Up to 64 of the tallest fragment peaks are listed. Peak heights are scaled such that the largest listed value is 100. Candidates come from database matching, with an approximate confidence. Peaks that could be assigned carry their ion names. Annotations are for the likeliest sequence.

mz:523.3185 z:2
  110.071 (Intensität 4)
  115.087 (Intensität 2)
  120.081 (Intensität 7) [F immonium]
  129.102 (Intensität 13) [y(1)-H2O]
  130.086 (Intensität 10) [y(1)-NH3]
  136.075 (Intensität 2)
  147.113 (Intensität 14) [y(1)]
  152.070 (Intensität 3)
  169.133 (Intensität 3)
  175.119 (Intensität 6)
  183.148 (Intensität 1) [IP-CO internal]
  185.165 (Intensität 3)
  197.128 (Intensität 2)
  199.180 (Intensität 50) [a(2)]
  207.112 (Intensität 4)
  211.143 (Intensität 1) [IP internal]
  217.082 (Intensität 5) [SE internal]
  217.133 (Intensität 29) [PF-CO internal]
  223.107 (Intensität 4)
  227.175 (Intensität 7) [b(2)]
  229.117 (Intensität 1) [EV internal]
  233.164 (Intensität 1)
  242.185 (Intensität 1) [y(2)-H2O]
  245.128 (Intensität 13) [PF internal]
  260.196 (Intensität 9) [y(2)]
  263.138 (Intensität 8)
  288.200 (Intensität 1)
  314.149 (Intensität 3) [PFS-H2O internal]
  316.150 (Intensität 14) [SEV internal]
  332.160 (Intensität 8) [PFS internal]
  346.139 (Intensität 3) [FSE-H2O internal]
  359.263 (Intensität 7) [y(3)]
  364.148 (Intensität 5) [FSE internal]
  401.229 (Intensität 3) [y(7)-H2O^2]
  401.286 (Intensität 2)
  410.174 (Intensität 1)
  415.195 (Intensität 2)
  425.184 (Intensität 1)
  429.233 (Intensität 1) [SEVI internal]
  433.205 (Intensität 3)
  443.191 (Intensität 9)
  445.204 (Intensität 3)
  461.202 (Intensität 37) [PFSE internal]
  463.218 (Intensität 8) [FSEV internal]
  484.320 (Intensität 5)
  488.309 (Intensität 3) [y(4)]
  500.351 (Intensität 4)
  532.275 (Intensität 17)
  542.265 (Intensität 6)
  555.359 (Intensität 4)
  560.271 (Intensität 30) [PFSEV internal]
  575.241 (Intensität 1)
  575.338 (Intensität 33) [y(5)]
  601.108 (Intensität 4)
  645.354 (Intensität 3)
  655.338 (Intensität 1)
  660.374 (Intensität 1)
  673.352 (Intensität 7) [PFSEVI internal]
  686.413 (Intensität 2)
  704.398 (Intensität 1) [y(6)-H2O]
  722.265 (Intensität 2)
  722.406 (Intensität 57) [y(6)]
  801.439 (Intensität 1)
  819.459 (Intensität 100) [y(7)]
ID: LIPFSEVIK (99%)
Chemical formula: C51H84N10O13 | Calculated monoisotopic mass: 1044.6219 Da | Mass error: +0.5 ppm | Share of listed intensity explained: 80% | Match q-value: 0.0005 | Observed mass: 1044.622 Da

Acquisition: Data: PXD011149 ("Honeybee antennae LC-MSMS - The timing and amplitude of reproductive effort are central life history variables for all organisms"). The biological material was derived from Apis mellifera. Protein cleavage by trypsin. Analysis was carried out on Q Exactive.